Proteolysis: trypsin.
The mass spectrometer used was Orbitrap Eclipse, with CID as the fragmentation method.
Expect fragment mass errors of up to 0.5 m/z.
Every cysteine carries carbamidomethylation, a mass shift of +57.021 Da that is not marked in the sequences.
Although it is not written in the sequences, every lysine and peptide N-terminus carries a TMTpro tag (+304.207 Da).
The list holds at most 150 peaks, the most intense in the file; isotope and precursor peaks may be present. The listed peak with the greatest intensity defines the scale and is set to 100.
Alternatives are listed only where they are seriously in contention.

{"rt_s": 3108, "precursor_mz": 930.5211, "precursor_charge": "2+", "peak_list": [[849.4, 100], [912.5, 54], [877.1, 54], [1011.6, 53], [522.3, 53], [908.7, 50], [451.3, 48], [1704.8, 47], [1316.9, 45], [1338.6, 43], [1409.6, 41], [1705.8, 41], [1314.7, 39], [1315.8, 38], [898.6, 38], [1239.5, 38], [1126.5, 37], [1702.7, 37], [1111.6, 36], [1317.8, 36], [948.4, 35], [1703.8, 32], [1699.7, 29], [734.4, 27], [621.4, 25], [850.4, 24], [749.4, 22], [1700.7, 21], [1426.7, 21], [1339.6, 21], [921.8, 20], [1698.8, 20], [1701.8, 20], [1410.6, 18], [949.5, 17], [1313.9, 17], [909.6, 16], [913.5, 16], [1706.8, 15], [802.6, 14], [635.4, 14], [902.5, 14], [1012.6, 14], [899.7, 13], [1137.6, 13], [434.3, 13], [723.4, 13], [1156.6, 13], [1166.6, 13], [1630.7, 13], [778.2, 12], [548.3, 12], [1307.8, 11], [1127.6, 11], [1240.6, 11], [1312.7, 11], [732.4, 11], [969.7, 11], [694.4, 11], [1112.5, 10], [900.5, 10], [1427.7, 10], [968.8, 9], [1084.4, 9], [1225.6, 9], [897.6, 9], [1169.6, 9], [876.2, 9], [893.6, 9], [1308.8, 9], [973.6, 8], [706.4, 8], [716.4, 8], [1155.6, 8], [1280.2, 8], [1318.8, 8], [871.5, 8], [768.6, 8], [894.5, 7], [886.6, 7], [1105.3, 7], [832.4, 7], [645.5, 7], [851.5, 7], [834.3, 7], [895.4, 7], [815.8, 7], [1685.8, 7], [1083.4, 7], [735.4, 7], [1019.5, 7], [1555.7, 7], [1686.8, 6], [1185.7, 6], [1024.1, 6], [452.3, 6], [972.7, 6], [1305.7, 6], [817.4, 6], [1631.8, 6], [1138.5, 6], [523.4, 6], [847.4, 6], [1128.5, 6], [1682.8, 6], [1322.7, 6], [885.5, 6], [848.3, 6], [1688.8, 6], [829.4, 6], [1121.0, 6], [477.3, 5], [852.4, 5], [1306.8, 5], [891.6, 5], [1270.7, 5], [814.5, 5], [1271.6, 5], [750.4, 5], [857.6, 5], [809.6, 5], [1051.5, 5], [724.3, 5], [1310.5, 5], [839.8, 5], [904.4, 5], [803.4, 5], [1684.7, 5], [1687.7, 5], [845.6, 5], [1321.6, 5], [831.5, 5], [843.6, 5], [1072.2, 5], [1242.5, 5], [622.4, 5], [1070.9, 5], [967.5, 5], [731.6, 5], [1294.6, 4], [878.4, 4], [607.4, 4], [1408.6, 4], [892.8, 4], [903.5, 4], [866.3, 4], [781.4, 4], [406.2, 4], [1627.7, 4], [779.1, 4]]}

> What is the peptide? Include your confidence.
#1 ENSVDVYQVAK	0.99

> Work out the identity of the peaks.
451.3  y1
522.3  y2
621.4  y3
749.4  y4
912.5  y5
1011.6  y6
1126.5  y7
1225.6  y8
1312.7  y9
1426.7  y10
434.3  b1
548.3  b2
635.4  b3
734.4  b4
849.4  b5
948.4  b6
1111.6  b7
1239.5  b8
1338.6  b9
1409.6  b10
732.4  y4-NH3
716.4  b4-H2O
832.4  b5-NH3
1321.6  b9-NH3
406.2  a1
607.4  a3
706.4  a4
921.8  precursor-H2O^2
452.3  y1 iso1
523.4  y2 iso1
622.4  y3 iso1
735.4  b4 iso1
750.4  y4 iso1
850.4  b5 iso1
913.5  y5 iso1
949.5  b6 iso1
1012.6  y6 iso1
1112.5  b7 iso1
1127.6  y7 iso1
1240.6  b8 iso1
1339.6  b9 iso1
1410.6  b10 iso1
1427.7  y10 iso1

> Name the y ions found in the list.
y1, y2, y3, y4, y5, y6, y7, y8, y9 and y10.